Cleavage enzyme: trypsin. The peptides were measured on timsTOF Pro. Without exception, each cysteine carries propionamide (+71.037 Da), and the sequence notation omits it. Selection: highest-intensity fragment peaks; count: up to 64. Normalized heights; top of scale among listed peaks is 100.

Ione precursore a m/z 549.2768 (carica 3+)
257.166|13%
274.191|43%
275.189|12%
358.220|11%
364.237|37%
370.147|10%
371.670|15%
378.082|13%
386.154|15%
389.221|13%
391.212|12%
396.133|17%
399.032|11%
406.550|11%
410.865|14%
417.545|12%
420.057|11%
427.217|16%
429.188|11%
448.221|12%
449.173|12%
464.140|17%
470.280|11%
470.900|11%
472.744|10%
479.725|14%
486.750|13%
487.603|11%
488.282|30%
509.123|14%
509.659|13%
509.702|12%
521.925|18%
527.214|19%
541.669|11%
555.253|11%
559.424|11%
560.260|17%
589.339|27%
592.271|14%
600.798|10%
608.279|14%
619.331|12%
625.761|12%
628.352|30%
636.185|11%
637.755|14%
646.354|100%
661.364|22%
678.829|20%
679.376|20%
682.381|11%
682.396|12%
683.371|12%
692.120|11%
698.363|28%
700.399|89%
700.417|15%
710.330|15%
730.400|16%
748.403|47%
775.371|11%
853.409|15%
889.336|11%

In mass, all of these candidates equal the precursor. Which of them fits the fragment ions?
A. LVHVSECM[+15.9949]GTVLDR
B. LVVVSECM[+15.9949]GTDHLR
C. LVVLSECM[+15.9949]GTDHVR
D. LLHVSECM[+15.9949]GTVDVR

Option: D; peptide: LLHVSECM[+15.9949]GTVDVR. Ion types: b and y; matched: 1 for A, 1 for B, 1 for C and 10 for D.

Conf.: 0.99
Peaks accounted for:
257.17,y2-NH3
274.19,y2
364.24,b3
389.22,y3
427.22,b7^2
470.28,y4-H2O
488.28,y4
560.26,y10-CH4SO^2
589.34,y5
592.27,y10^2
628.35,y6-H2O
646.35,y6
661.36,b6-H2O
679.38,b6
710.33,y12^2
775.37,y7-H2O
853.41,b7